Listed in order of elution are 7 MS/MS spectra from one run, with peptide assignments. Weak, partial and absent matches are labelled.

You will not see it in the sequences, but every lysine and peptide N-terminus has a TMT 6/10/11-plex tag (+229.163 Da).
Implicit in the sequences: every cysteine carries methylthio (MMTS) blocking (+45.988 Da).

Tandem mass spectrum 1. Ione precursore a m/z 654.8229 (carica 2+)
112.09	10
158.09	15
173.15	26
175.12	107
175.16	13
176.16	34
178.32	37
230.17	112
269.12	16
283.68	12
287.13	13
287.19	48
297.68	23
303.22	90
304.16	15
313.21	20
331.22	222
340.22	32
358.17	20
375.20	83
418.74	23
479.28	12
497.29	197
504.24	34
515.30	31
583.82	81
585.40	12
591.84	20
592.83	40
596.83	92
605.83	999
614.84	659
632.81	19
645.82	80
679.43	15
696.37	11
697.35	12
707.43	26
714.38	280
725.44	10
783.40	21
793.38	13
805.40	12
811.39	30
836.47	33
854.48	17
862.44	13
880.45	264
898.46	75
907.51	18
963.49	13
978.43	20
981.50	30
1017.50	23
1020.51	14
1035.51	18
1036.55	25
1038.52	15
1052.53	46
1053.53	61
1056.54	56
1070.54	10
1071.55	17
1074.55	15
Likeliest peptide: TPS[+79.9663]PIEAER, high
PTMs: phosphorylation on S3
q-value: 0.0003
From protein: Titin (Ttn, A2ASS6)
Position in protein: 12869-12877
Observed mass: 1307.631 Da
Assignments: 175.12 = y1 | 304.16 = y2 | 375.20 = y3 | 504.24 = y4 | 714.38 = y6 | 978.43 = y8 | 331.22 = b1 | 805.40 = b5 | 158.09 = y1-NH3 | 287.13 = y2-NH3 | 358.17 = y3-NH3 | 696.37 = y6-H2O | 697.35 = y6-NH3 | 783.40 = y7-H3PO4 | 880.45 = y8-H3PO4 | 497.29 = b3-H3PO4 | 707.43 = b5-H3PO4 | 836.47 = b6-H3PO4 | 907.51 = b7-H3PO4 | 1036.55 = b8-H3PO4 | 303.22 = a1 | 605.83 = precursor-H3PO4(2+) | 645.82 = precursor-H2O(2+) | 112.09 = immonium R-NH3 | 230.17 = tag ion

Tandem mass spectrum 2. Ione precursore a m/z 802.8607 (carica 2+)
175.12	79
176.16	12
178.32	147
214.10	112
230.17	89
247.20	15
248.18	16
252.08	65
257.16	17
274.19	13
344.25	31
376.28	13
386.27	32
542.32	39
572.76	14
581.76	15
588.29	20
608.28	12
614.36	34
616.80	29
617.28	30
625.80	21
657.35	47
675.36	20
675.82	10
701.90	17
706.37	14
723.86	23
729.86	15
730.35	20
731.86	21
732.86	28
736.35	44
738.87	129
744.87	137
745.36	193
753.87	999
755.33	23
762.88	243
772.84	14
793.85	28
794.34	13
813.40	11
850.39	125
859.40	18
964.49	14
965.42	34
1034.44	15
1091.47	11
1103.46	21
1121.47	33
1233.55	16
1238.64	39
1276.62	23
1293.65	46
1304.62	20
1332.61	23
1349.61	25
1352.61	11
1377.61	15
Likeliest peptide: RSS[+79.9663]DSCPATAVR, medium; RS[+79.9663]SDSCPATAVR, very low
The doubt is over which residue is modified.
From protein: Rho GTPase-activating protein 29 (Arhgap29, Q8CGF1)
Position in protein: 1147-1158
Observed mass: 1603.707 Da
Assignments (first sequence): 175.12 = y1 | 274.19 = y2 | 614.36 = y6 | 850.39 = y8 | 965.42 = y9 | 386.27 = b1 | 755.33 = b4 | 257.16 = y2-NH3 | 1034.44 = y10-H3PO4 | 1121.47 = y11-H3PO4 | 542.32 = b3-H3PO4 | 657.35 = b4-H3PO4 | 581.76 = b9-H3PO4(2+) | 1233.55 = b10-H3PO4 | 617.28 = b10-H3PO4(2+) | 1332.61 = b11-H3PO4 | 753.87 = precursor-H3PO4(2+) | 793.85 = precursor-H2O(2+) | 794.34 = precursor-NH3(2+) | 230.17 = tag ion

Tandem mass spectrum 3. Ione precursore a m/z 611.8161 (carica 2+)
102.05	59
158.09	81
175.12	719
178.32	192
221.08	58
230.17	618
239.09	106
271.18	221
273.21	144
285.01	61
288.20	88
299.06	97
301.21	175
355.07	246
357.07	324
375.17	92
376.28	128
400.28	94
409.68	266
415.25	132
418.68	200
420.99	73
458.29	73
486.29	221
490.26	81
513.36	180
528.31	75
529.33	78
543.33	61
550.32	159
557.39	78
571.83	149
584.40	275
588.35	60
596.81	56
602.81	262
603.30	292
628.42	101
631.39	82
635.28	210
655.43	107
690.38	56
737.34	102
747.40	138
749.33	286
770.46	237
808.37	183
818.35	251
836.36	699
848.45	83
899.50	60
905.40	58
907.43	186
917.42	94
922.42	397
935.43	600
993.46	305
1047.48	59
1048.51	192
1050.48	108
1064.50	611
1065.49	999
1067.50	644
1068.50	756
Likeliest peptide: ANACNSVIR, high
PTMs: only the fixed ones
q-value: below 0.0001
From protein: Sarcoplasmic/endoplasmic reticulum calcium ATPase 1 (Atp2a1, Q8R429)
Position in protein: 468-476
Observed mass: 1221.618 Da
Assignments: 175.12 = y1 | 288.20 = y2 | 588.35 = y5 | 737.34 = y6 | 808.37 = y7 | 922.42 = y8 | 301.21 = b1 | 415.25 = b2 | 486.29 = b3 | 635.28 = b4 | 749.33 = b5 | 836.36 = b6 | 935.43 = b7 | 1048.51 = b8 | 158.09 = y1-NH3 | 271.18 = y2-NH3 | 905.40 = y8-NH3 | 818.35 = b6-H2O | 917.42 = b7-H2O | 273.21 = a1 | 458.29 = a3 | 907.43 = a7 | 602.81 = precursor-H2O(2+) | 603.30 = precursor-NH3(2+) | 230.17 = tag ion

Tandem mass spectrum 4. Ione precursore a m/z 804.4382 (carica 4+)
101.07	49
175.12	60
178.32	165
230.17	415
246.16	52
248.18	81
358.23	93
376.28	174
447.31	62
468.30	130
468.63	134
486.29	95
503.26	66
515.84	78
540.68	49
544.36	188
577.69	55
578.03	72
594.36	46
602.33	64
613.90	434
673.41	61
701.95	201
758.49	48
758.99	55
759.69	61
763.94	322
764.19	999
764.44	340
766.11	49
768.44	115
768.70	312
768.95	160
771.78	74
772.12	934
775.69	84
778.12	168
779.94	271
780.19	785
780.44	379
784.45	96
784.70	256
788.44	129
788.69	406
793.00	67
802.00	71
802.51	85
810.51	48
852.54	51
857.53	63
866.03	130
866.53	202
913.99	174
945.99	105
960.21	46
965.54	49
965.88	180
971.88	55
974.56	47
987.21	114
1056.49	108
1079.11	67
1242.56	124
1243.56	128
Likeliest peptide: QQPY[+79.9663]QM[+15.9949]RPSLYALSPVKEPAK, low; QQPYQM[+15.9949]RPSLYALS[+79.9663]PVKEPAK, very low; QQPYQM[+15.9949]RPSLY[+79.9663]ALSPVKEPAK, very low; QQPYQM[+15.9949]RPS[+79.9663]LYALSPVKEPAK, very low
The doubt is over which residue is modified.
From protein: Synaptopodin (Synpo, Q8CC35)
Position in protein: 792-812
Observed mass: 3213.724 Da
Assignments (first sequence): 376.28 = y1 | 447.31 = y2 | 544.36 = y3 | 673.41 = y4 | 515.84 = y5(2+) | 613.90 = y7(2+) | 358.23 = b1 | 486.29 = b2 | 779.94 = precursor-H3PO4(4+) | 788.44 = precursor-CH4SO(4+) | 101.07 = immonium Q | 230.17 = tag ion | 780.19 = precursor-H3PO4(4+) iso1 | 780.44 = precursor-H3PO4(4+) iso2 | 788.69 = precursor-CH4SO(4+) iso1

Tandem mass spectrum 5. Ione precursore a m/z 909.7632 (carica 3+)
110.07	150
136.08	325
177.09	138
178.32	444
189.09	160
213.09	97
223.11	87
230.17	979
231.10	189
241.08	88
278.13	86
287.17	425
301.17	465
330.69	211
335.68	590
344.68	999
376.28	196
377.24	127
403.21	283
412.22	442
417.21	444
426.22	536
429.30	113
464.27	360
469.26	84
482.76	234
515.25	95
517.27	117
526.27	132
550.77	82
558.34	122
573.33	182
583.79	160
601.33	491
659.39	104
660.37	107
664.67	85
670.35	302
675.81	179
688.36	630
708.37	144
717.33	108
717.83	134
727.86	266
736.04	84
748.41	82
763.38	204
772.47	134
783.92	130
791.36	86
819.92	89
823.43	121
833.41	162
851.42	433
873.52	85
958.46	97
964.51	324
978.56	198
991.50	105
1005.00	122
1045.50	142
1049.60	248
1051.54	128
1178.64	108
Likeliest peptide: FSHSYLSDS[+79.9663]DTEAKLTETSA, fairly high
PTMs: phosphorylation on S9
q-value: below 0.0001
From protein: Unconventional myosin-XVIIIa (Myo18a, Q9JMH9)
Position in protein: 2031-2050
Observed mass: 2726.268 Da
Assignments: 177.09 = y2 | 278.13 = y3 | 978.56 = y7 | 1049.60 = y8 | 1178.64 = y9 | 377.24 = b1 | 464.27 = b2 | 601.33 = b3 | 301.17 = b3(2+) | 688.36 = b4 | 344.68 = b4(2+) | 851.42 = b5 | 426.22 = b5(2+) | 964.51 = b6 | 482.76 = b6(2+) | 1051.54 = b7 | 526.27 = b7(2+) | 583.79 = b8(2+) | 670.35 = b4-H2O | 335.68 = b4-H2O(2+) | 833.41 = b5-H2O | 417.21 = b5-H2O(2+) | 517.27 = b7-H2O(2+) | 675.81 = b10-H3PO4(2+) | 1005.00 = b14-H3PO4(2+) | 573.33 = a3 | 660.37 = a4 | 823.43 = a5 | 189.09 = int TS | 213.09 = int TE-H2O | 231.10 = int TE | 429.30 = int AK | 558.34 = int EAK | 659.39 = int TEAK | 110.07 = immonium H | 136.08 = immonium Y | 230.17 = tag ion

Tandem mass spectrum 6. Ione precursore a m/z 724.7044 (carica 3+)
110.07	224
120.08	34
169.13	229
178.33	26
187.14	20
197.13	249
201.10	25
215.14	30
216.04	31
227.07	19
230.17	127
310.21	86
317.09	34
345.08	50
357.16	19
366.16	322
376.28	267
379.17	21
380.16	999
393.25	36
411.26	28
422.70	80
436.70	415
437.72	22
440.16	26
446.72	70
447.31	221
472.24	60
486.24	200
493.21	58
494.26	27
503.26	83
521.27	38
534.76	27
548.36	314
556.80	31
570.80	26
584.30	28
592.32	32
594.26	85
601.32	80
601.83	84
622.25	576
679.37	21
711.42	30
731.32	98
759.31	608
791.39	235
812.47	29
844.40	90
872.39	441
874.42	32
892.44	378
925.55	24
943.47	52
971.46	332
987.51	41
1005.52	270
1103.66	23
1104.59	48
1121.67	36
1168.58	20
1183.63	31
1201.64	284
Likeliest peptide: CNEHLVPVLTY[+79.9663]TAK, high
PTMs: phosphorylation on Y11
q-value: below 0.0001
From protein: Titin (Ttn, A2ASS6)
Position in protein: 16418-16431
Observed mass: 2171.091 Da
Assignments: 376.28 = y1 | 447.31 = y2 | 548.36 = y3 | 791.39 = y4 | 892.44 = y5 | 446.72 = y5(2+) | 1005.52 = y6 | 503.26 = y6(2+) | 1104.59 = y7 | 1201.64 = y8 | 601.32 = y8(2+) | 379.17 = b1 | 493.21 = b2 | 622.25 = b3 | 759.31 = b4 | 380.16 = b4(2+) | 872.39 = b5 | 436.70 = b5(2+) | 971.46 = b6 | 486.24 = b6(2+) | 534.76 = b7(2+) | 584.30 = b8(2+) | 874.42 = y5-H2O | 437.72 = y5-H2O(2+) | 987.51 = y6-H2O | 494.26 = y6-H2O(2+) | 1183.63 = y8-H2O | 592.32 = y8-H2O(2+) | 594.26 = a3 | 731.32 = a4 | 844.40 = a5 | 943.47 = a6 | 169.13 = int VP-CO | 187.14 = int LT-CO | 197.13 = int VP | 215.14 = int LT | 310.21 = int LVP | 317.09 = int TY[+79.9663]-CO | 345.08 = int TY[+79.9663] | 411.26 = int PVLT | 110.07 = immonium H | 216.04 = immonium Y(ph) | 230.17 = tag ion | 601.83 = y8(2+) iso1

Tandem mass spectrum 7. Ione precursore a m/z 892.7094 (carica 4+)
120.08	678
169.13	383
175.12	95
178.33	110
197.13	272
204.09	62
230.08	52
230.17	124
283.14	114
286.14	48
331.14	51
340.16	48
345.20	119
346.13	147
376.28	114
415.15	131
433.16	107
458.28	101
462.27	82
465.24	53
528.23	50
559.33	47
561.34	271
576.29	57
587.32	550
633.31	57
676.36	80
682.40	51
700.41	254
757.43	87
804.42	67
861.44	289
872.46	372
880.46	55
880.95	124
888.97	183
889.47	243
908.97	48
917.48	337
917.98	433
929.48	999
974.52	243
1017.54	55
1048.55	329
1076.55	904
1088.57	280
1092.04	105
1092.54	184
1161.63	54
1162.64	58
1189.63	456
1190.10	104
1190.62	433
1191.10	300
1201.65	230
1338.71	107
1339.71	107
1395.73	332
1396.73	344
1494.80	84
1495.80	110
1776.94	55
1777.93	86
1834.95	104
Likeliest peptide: DIEIGDGFLPVCSLGPGQVGHLNLGQDVSSLR, high
PTMs: only the fixed ones
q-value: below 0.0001
From protein: Ryanodine receptor 1 (Ryr1, E9PZQ0)
Position in protein: 1182-1213
Observed mass: 3566.808 Da
Assignments: 175.12 = y1 | 462.27 = y4 | 561.34 = y5 | 676.36 = y6 | 804.42 = y7 | 861.44 = y8 | 974.52 = y9 | 1088.57 = y10 | 1201.65 = y11 | 1338.71 = y12 | 1395.73 = y13 | 1494.80 = y14 | 1776.94 = y17 | 888.97 = y17(2+) | 917.48 = y18(2+) | 1017.54 = y20(2+) | 1092.04 = y21(2+) | 1190.10 = y23(2+) | 345.20 = b1 | 458.28 = b2 | 587.32 = b3 | 700.41 = b4 | 757.43 = b5 | 872.46 = b6 | 929.48 = b7 | 1076.55 = b8 | 1189.63 = b9 | 908.97 = y18-NH3(2+) | 682.40 = b4-H2O | 559.33 = a3 | 1048.55 = a8 | 1161.63 = a9 | 169.13 = int PV-CO | 197.13 = int PV | 230.08 = int GDG | 283.14 = int PGQ | 286.14 = int IGD | 340.16 = int GPGQ | 346.13 = int PVC | 433.16 = int PVCS | 576.29 = int PGQVGH | 120.08 = immonium F | 230.17 = tag ion | 889.47 = y17(2+) iso1 | 917.98 = y18(2+) iso1 | 1092.54 = y21(2+) iso1 | 1162.64 = a9 iso1 | 1339.71 = y12 iso1 | 1396.73 = y13 iso1 | 1495.80 = y14 iso1 | 1777.93 = y17 iso1

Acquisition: The sample under study is from Mus musculus. The sample: strain: C57BL/6J; material: quadriceps muscle; extract: TiO2 phosphopeptide enrichment (acetyl-lysine flow-through); sex: female; mixed groups: young, aged, aged + Corylin, pooled reference. The proteins underwent trypsin digestion. Which instrument? Orbitrap Fusion Lumos.